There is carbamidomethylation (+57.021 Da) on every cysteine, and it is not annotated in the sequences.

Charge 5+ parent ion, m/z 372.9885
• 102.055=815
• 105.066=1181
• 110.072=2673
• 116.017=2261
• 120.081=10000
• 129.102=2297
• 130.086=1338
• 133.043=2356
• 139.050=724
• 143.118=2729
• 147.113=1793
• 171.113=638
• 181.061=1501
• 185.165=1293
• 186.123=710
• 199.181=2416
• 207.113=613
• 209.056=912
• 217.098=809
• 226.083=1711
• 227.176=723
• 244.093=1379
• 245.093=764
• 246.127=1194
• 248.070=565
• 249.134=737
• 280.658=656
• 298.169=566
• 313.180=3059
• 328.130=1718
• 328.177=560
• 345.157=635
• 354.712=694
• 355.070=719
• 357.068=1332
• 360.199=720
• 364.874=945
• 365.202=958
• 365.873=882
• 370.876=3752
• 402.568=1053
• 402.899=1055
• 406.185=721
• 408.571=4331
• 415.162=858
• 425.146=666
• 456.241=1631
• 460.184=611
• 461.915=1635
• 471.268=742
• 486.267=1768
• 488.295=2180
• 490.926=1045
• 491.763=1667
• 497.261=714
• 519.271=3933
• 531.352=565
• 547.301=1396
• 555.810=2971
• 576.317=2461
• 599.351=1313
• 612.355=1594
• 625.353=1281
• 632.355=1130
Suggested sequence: ENFSCLTRLDHNRAK (confidence 0.99)
Modifications: only the fixed ones | Theoretical neutral mass: 1859.9061 Da | Mass error: +0.0 ppm | Cleavages seen: 8 of 14 | Protein: Malate dehydrogenase, cytoplasmic (MDH1, P40925)
Peak annotations: 147.11 is y1; 488.30 is y4; 625.35 is y5; 313.18 is y5²⁺; 555.81 is y9²⁺; 370.88 is y9³⁺; 612.36 is y10²⁺; 408.57 is y10³⁺; 461.92 is y11³⁺; 490.93 is y12³⁺; 244.09 is b2; 129.10 is y1-H2O; 130.09 is y1-NH3; 471.27 is y4-NH3; 547.30 is y9-NH3²⁺; 226.08 is b2-H2O; 460.18 is b4-H2O; 102.06 is a1; 248.07 is internal SC; 486.27 is internal TRLD; 110.07 is imm. H; 120.08 is imm. F; 133.04 is imm. C(cam)

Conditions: Organism of origin: Homo sapiens. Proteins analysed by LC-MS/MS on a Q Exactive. Sample conditions: method: Q Exactive, LC-MS/MS. Digestion of the proteins employed trypsin. Fragmentation technique: HCD.